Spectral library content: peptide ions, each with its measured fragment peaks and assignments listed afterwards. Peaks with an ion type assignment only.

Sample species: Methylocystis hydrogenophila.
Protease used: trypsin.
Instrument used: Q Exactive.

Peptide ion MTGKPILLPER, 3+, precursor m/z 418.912
104.053 / 0.533 [imm. M]
175.119 / 0.380 [y1]
183.149 / 0.161 [internal PI-CO]
186.124 / 0.188 [internal GK]
201.110 / 0.164 [y3²⁺]
205.101 / 0.120 [a2]
211.144 / 0.113 [internal PI]
227.103 / 0.051 [internal PE]
233.095 / 0.072 [b2]
287.171 / 0.053 [internal TGK]
304.161 / 0.057 [y2]
324.229 / 0.099 [internal PIL]
384.186 / 0.087 [y3-NH3]
401.214 / 1.000 [y3]
514.298 / 0.278 [y4]
562.346 / 0.055 [y10²⁺]
627.382 / 0.232 [y5]
628.352 / 0.111 [b6]
740.464 / 0.062 [y6]
741.432 / 0.204 [b7]
837.518 / 0.642 [y7]
How sure: high

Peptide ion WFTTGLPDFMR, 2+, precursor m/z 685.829
120.081 / 0.134 [imm. F]
159.092 / 0.119 [imm. W]
175.119 / 0.124 [y1]
289.133 / 0.101 [y2-NH3]
306.160 / 0.131 [y2]
334.155 / 0.046 [b2]
453.228 / 0.048 [y3]
665.308 / 0.120 [y5]
706.352 / 1.000 [b6]
835.410 / 0.077 [y7]
936.458 / 0.087 [y8]
1037.507 / 0.191 [y9]
1184.580 / 0.052 [y10]
How sure: high

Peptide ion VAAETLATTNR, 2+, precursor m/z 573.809
115.087 / 0.041 [internal AA-CO]
143.082 / 0.097 [internal AA]
143.118 / 0.567 [a2]
171.113 / 0.917 [b2]
173.092 / 0.107 [internal AT]
175.119 / 0.068 [y1]
187.145 / 0.044 [internal TL-CO]
197.129 / 0.081 [internal TL-H2O]
201.087 / 0.246 [internal AE]
215.139 / 0.047 [internal TL]
242.150 / 0.340 [b3]
272.123 / 0.087 [internal AAE]
284.124 / 0.083 [internal AET-H2O]
289.163 / 0.057 [y2]
302.134 / 0.118 [internal AET]
343.198 / 0.077 [a4]
371.191 / 0.089 [b4]
373.172 / 0.073 [internal AAET]
379.712 / 0.039 [y7-H2O²⁺]
390.210 / 0.163 [y3]
454.230 / 0.089 [b5-H2O]
479.752 / 0.086 [y9-H2O²⁺]
491.258 / 0.380 [y4]
515.269 / 0.057 [y10-H2O²⁺]
544.281 / 0.041 [y5-H2O]
562.294 / 1.000 [y5]
675.379 / 0.569 [y6]
758.416 / 0.039 [y7-H2O]
776.426 / 0.762 [y7]
887.463 / 0.071 [y8-H2O]
905.467 / 0.362 [y8]
958.501 / 0.066 [y9-H2O]
976.505 / 0.743 [y9]
1047.543 / 0.214 [y10]
How sure: high